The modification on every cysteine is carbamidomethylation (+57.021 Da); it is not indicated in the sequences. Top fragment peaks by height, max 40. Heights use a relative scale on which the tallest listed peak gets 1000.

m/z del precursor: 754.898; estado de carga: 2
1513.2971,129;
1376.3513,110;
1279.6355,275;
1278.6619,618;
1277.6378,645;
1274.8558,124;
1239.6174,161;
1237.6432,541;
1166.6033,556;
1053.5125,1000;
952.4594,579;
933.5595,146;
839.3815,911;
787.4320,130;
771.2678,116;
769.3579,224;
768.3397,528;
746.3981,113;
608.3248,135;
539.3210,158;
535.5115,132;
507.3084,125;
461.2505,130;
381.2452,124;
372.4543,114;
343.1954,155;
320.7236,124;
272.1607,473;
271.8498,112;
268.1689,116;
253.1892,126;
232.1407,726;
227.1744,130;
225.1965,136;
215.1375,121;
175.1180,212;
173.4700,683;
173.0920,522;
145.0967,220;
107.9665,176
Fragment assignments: 175.1180 (y1+ +R), 461.2505 (y4+ +GTQ), 608.3248 (y5+ +F), 768.3397 (y6+ +C), 839.3815 (y7+ +A), 952.4594 (y8+ +L), 1053.5125 (y9+ +T), 1166.6033 (y10+ +L), 1237.6432 (y11+ +A), 173.0920 (b2+ +TA), 272.1607 (b3+ +V), 343.1954 (b4+ +A), 539.3210 (b6-H2O+), 145.0967 (a2+), 746.3981 (precursor-NH3++), 215.1375 (internal-LT)
Matches:
- TAVALTLACFGTQR [almost certain]
Bonds covered: 10 of 13; Source protein: Arginase-1 (Arg1, Q61176); Location: 295-308; Precursor neutral mass: 1507.781 Da

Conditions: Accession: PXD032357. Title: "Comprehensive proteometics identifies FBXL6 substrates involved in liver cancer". The specimen is from Mus musculus. Experimental condition: material: liver tissue; health: normal tissue. The proteins had been digested by trypsin. MS/MS on Orbitrap Fusion, fragmentation by HCD.